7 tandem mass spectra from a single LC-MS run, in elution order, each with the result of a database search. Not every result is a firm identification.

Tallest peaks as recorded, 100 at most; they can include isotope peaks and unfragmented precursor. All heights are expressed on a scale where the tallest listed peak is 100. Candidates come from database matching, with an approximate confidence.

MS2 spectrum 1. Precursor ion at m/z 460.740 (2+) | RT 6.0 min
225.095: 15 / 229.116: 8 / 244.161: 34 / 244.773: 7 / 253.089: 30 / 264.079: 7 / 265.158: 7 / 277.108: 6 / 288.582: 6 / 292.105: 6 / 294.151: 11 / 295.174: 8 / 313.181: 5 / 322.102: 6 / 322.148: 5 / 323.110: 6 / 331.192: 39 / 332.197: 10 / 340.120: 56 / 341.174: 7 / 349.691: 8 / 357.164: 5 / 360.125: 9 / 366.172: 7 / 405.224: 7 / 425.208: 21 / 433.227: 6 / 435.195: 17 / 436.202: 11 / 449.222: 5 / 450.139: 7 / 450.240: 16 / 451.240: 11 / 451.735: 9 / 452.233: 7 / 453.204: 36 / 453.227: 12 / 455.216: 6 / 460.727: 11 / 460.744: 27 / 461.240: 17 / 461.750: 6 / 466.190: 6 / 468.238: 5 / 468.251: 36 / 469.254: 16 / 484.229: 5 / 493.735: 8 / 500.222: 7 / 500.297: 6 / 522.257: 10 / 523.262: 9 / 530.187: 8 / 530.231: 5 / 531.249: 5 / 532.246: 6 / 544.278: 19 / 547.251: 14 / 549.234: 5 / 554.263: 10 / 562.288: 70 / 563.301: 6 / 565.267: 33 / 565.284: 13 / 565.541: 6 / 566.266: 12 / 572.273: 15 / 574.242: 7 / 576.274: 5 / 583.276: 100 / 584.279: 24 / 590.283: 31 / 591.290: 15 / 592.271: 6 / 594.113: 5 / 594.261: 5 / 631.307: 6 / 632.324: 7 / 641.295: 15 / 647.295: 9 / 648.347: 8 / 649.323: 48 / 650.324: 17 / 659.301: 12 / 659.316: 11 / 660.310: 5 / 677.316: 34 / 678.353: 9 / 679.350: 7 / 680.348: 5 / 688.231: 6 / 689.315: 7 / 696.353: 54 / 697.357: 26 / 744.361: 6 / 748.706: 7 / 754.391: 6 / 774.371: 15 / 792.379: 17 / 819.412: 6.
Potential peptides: none found

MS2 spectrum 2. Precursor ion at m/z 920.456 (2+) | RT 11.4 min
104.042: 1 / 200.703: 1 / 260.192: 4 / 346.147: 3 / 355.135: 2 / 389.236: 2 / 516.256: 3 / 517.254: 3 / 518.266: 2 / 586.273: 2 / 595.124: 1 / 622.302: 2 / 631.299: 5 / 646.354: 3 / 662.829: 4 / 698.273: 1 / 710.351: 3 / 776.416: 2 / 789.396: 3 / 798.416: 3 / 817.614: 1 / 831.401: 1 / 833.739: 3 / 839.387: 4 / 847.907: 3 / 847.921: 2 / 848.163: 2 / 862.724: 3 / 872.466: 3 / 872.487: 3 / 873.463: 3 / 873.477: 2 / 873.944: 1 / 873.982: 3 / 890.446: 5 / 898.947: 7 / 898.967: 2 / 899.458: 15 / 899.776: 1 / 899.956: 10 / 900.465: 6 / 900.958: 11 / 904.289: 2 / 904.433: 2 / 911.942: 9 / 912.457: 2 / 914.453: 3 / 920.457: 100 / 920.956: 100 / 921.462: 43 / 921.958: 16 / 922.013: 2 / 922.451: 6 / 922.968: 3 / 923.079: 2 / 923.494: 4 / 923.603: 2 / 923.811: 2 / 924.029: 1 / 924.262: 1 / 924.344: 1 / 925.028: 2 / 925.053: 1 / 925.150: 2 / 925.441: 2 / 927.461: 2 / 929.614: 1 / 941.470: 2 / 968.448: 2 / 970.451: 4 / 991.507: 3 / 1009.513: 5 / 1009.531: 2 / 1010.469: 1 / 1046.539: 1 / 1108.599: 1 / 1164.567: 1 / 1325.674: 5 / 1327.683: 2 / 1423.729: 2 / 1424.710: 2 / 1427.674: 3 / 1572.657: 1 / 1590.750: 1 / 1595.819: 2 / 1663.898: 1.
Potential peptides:
- [+43.0058]-MNKVSEVHPEKEELK [0.50]
- MNK[+43.0058]VSEVHPEKEELK [0.25]
Positional isomers that this scan does not fully resolve.
Peak labels (first sequence):
  260.192 y_2
  389.236 y_3
  516.256 b_4
  586.273 b_5-NH3
  662.829 y_11^2
  776.416 y_13^2
  831.401 b_7
  872.466 y_7
  873.463 y_7 M+1
  873.477 y_7 M+1
  911.942 precursor-NH3^2
  920.457 precursor^2
  920.956 precursor^2 M+1
  921.462 precursor^2 M+2
  921.958 precursor^2 M+3
  968.448 b_8
  991.507 y_8-H2O
  1009.531 y_8
  1108.599 y_9
  1423.729 y_12

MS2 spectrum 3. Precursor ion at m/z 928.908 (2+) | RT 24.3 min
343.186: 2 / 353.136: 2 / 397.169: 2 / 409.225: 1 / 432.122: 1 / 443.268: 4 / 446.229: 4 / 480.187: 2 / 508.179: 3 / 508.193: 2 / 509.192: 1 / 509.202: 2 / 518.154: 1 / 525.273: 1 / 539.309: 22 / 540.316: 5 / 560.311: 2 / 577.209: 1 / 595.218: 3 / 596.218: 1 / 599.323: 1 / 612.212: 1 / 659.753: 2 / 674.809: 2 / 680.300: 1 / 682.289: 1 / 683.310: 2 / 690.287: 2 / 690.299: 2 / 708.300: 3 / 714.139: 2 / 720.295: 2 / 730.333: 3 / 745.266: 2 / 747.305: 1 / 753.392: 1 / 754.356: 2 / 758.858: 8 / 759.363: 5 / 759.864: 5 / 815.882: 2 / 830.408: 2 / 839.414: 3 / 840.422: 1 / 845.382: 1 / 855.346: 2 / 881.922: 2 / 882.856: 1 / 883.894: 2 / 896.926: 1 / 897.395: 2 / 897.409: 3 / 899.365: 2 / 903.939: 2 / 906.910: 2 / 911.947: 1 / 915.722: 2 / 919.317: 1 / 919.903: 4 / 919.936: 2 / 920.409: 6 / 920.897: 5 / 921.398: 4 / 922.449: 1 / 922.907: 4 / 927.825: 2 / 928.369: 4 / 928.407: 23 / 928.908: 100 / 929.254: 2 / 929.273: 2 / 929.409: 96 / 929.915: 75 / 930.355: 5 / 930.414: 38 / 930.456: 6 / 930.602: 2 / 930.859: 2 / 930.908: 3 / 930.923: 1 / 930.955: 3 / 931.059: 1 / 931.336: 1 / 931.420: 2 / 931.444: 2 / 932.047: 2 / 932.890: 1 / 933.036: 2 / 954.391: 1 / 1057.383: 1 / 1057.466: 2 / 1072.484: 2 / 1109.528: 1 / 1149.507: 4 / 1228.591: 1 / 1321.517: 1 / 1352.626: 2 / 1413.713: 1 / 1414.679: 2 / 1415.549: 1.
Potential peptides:
- C[+57.0215]VHQ[-17.0265]SLYM[+15.9949]GNEPPPTK [0.70]
Peak labels:
  397.169 b_3
  508.193 b_4
  509.192 b_4 M+1
  539.309 y_5
  540.316 y_5 M+1
  577.209 b_5-H2O
  595.218 b_5
  596.218 b_5 M+1
  659.753 b_11^2
  690.299 b_6-H2O
  708.300 b_6
  839.414 y_8
  840.422 y_8 M+1
  919.903 precursor-H2O^2
  920.409 precursor-NH3^2
  922.449 y_9-CH4SO
  928.908 precursor^2
  929.409 precursor^2 M+1
  929.915 precursor^2 M+2
  930.414 precursor^2 M+3
  1149.507 y_10
  1415.549 b_12

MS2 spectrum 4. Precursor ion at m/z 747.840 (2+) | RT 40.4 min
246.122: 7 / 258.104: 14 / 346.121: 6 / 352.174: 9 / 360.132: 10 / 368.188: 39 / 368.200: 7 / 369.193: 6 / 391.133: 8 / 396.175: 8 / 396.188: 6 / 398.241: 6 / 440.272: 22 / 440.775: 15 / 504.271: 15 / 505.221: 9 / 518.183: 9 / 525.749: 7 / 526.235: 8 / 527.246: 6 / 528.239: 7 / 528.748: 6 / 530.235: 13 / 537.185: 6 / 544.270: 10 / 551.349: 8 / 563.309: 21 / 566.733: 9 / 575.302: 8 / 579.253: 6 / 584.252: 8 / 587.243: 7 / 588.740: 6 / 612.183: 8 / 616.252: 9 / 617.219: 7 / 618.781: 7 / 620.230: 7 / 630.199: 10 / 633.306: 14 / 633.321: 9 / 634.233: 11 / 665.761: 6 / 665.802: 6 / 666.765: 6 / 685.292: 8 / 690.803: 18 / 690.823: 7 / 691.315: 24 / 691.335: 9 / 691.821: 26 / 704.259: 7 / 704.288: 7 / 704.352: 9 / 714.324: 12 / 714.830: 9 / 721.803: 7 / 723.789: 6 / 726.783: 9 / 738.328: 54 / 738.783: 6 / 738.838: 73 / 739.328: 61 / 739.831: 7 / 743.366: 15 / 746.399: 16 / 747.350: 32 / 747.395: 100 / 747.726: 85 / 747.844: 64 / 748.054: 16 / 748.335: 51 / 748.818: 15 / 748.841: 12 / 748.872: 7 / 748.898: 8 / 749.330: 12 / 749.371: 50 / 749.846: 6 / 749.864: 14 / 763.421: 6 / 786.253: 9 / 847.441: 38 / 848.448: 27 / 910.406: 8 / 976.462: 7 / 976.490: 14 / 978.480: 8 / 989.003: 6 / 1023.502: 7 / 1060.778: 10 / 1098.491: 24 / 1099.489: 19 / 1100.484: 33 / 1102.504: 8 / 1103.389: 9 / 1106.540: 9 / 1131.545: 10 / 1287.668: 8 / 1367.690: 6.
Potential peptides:
- QEMEETLEELSR at M+1 [0.60]
Peak labels:
  258.104 b_2
  504.271 y_4
  518.183 b_4
  544.270 y_9-H2O^2
  618.781 y_10^2
  630.199 b_5-NH3
  633.321 y_5
  738.328 precursor-H2O^2
  847.441 y_7
  848.448 y_7 M+1
  976.490 y_8

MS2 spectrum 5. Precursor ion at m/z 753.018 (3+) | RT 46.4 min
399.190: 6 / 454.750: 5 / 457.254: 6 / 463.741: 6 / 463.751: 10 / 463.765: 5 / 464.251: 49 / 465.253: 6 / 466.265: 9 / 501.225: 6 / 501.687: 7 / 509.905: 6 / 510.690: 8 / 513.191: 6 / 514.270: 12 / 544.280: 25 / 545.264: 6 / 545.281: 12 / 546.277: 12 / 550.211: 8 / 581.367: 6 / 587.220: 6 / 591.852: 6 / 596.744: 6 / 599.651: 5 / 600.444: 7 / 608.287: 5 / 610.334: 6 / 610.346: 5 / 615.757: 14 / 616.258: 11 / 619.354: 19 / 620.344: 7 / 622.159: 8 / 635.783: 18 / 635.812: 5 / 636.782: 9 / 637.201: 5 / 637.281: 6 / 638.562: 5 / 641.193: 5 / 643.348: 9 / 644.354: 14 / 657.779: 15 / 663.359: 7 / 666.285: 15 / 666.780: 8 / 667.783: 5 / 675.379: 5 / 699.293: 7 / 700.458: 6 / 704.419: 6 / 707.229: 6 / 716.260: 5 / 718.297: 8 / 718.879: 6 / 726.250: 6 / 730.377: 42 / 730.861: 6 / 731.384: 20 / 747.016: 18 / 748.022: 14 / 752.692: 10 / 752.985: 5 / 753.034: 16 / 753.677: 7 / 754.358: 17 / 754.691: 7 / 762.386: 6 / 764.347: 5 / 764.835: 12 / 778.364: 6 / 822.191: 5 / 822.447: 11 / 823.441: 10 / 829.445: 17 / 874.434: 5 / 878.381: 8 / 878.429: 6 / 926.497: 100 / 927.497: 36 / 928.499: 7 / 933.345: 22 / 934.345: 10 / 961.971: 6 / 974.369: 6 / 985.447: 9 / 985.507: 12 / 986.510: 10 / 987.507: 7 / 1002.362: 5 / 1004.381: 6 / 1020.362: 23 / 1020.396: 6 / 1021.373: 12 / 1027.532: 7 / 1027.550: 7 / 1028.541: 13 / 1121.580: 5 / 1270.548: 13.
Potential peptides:
- MGS[+79.9663]HEPTISPLTPVSVSPANR [0.85]
- MGSHEPT[+79.9663]ISPLTPVSVSPANR [0.05]
Positional isomers that this scan does not fully resolve.
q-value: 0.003
Peak labels (first sequence):
  454.750 y_9-H2O^2
  457.254 y_4
  463.751 y_9^2
  501.687 b_9-H2O^2
  510.690 b_9^2
  514.270 y_10^2
  544.280 y_5
  545.281 y_5 M+1
  550.211 b_10-H2O^2
  610.346 y_12-H2O^2
  615.757 b_11^2
  616.258 b_11^2 M+1
  619.354 y_12^2
  622.159 b_5
  643.348 y_6
  666.285 b_12^2
  730.377 y_7
  731.384 y_7 M+1
  747.016 precursor-H2O^3
  764.347 b_14^2
  829.445 y_8
  926.497 y_9
  927.497 y_9 M+1
  928.499 y_9 M+2
  933.345 b_8
  934.345 b_8 M+1
  1002.362 b_9-H2O
  1020.396 b_9
  1027.550 y_10

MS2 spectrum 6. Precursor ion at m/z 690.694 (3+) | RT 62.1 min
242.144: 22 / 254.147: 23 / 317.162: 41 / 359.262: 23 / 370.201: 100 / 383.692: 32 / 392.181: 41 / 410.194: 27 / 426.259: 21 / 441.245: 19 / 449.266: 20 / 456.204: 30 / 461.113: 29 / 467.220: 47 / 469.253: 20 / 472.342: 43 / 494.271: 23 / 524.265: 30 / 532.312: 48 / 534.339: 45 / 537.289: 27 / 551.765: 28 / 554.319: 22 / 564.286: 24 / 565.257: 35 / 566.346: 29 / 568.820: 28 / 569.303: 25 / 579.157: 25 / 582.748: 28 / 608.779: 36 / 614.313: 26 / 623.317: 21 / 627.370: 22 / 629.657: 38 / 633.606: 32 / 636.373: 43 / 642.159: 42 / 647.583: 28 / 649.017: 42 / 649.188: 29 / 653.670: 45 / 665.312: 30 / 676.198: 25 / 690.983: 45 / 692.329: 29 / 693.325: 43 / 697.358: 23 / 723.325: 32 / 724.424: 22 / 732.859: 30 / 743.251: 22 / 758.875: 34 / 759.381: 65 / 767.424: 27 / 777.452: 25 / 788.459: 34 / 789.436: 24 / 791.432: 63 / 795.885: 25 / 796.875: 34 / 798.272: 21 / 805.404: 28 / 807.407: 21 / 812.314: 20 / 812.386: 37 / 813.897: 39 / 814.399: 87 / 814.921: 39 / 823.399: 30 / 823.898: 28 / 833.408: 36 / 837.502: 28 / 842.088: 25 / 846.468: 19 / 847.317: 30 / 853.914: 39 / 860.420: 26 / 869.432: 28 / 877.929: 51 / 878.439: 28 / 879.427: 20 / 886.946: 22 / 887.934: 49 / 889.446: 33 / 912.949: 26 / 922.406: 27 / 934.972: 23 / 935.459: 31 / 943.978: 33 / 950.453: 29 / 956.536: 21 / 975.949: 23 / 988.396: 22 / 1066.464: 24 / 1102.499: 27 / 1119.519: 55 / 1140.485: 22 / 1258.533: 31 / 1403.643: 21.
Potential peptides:
- AILQQLGLNST[-18.0106]C[+57.0215]DDSILVK [0.20]
- AILQQLGLNS[-18.0106]TC[+57.0215]DDSILVK [0.15]
Positional isomers that this scan does not fully resolve.
Peak labels (first sequence):
  359.262 y_3
  426.259 b_4
  472.342 y_4
  537.289 b_5-NH3
  554.319 b_5
  608.779 y_11-NH3^2
  665.312 y_12-NH3^2
  693.325 y_13-H2O^2
  724.424 b_7
  758.875 y_14^2
  789.436 y_7
  813.897 y_15-H2O^2
  814.399 y_15-NH3^2
  837.502 b_8
  877.929 y_16-H2O^2
  886.946 y_16^2
  934.972 y_17-NH3^2
  1102.499 y_10-NH3
  1119.519 y_10
  1403.643 y_13

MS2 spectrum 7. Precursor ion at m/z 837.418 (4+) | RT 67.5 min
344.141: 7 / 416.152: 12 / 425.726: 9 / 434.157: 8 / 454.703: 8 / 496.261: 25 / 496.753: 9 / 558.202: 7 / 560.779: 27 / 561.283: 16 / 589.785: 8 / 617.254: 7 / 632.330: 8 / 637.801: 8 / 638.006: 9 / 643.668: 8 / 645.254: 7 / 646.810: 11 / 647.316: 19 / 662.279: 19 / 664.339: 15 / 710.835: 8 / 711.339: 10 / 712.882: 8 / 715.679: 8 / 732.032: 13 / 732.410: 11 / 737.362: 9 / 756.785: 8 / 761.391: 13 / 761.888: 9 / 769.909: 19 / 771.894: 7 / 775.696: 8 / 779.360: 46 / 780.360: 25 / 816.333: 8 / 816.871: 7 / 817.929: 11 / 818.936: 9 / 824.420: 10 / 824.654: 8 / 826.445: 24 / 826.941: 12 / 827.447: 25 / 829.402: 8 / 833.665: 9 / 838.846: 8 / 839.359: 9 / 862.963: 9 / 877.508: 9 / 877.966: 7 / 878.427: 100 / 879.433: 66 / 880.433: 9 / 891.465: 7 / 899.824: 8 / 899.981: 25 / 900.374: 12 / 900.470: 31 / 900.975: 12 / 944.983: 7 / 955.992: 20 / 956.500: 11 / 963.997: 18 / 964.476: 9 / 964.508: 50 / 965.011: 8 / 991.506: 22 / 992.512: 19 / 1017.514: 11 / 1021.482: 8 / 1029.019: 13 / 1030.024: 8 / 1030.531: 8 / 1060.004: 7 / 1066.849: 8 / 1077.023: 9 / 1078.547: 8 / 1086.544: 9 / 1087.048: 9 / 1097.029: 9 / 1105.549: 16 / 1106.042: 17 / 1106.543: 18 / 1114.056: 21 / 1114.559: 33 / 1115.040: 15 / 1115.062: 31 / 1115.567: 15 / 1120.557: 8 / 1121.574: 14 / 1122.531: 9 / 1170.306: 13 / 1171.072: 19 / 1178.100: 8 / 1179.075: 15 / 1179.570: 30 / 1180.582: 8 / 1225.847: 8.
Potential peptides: unassigned

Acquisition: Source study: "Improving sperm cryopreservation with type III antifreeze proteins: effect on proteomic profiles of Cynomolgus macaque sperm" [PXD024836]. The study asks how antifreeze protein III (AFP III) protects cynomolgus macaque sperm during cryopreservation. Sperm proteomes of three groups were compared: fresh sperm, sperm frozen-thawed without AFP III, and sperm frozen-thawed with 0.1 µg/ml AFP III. The enzyme used for digestion was trypsin. These spectra were measured on timsTOF Pro.